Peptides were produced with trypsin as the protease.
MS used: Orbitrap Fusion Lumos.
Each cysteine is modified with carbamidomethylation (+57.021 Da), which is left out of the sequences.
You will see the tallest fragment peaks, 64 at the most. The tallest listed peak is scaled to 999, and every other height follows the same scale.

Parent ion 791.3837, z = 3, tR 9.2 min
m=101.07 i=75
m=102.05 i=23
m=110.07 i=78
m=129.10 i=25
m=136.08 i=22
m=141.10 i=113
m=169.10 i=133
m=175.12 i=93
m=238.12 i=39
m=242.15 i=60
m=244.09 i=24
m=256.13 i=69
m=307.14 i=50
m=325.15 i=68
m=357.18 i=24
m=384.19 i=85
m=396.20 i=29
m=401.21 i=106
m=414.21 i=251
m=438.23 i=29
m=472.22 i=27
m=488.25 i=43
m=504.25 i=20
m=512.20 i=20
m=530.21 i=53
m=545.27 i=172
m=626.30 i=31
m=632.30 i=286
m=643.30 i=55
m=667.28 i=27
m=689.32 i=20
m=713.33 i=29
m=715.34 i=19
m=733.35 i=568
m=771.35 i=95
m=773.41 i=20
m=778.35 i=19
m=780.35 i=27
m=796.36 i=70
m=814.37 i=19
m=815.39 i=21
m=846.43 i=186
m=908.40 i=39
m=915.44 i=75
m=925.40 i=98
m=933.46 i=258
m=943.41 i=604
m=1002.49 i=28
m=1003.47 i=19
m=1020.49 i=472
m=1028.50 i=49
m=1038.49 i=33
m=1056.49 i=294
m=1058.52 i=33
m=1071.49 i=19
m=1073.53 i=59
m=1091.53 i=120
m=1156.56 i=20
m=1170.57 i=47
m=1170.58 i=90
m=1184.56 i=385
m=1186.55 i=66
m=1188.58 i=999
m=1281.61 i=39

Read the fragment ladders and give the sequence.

Precursor m/z 791.3837 at 3+ works out to 2371.129 Da neutral mass.

y series, read from the C-terminus, beginning at water plus a proton (19.018):
y1 175.12: +156.10 = R
y3 401.21: +226.09 = possibly E + P (order not shown)
y4 488.25: +87.04 = S
y5 545.27: +57.02 = G
y6 632.30: +87.03 = S
y7 733.35: +101.05 = T
y8 846.43: +113.08 = L/I
y9 933.46: +87.03 = S
y10 1020.49: +87.03 = S
y11 1091.53: +71.04 = A
y12 1188.58: +97.05 = P
From the end of the y ladder to the whole peptide (MH+): 1183.56 = a gap, left open

b fragments, read from the N-terminus, starting with one proton (1.007):
b 414.21: +413.20 = a gap, left open
b 626.30: +212.09 = possibly D + P (order not shown)
b 713.33: +87.03 = S
b 814.37: +101.04 = T
b 943.41: +129.04 = E
b 1056.49: +113.08 = L/I
b 1184.56: +128.07 = Q
b 1281.61: +97.05 = P

Reading, N- to C-terminus: (413.20 Da)(212.09 Da)STELQPASSLTSGS(226.09 Da)R (unresolved stretches are given as masses). I and L are not distinguished.

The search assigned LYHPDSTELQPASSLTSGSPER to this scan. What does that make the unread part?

Gap 413.20 -> LYH (413.206)
Gap 212.09 -> PD (212.080)
Gap 226.09 -> PE (226.095)
The peptide's calculated mass is 2371.129 Da.

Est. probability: 0.99
Identified fragments: Q immonium at 101.07, E immonium at 102.05, H immonium at 110.07, Y immonium at 136.08, internal-PA-CO at 141.10, internal-PA at 169.10, y1 at 175.12, internal-PAS-H2O at 238.12, internal-LQ at 242.15, internal-PAS at 256.13, y3-NH3 at 384.19, b3-H2O at 396.20, y3 at 401.21, b3 at 414.21, b8++ at 472.22, y4 at 488.25, internal-PDSTE at 530.21, y5 at 545.27, b5 at 626.30, y6 at 632.30, b6 at 713.33, y7-H2O at 715.34, y7 at 733.35, b7-H2O at 796.36, b7 at 814.37, y8 at 846.43, b8-H2O at 925.40, y9 at 933.46, b8 at 943.41, y10-H2O at 1002.49, y10-NH3 at 1003.47, y10 at 1020.49, a9 at 1028.50, b9-H2O at 1038.49, b9 at 1056.49, y11-H2O at 1073.53, y11 at 1091.53, a10 at 1156.56, y12-H2O at 1170.58, b10 at 1184.56, y12 at 1188.58, b11 at 1281.61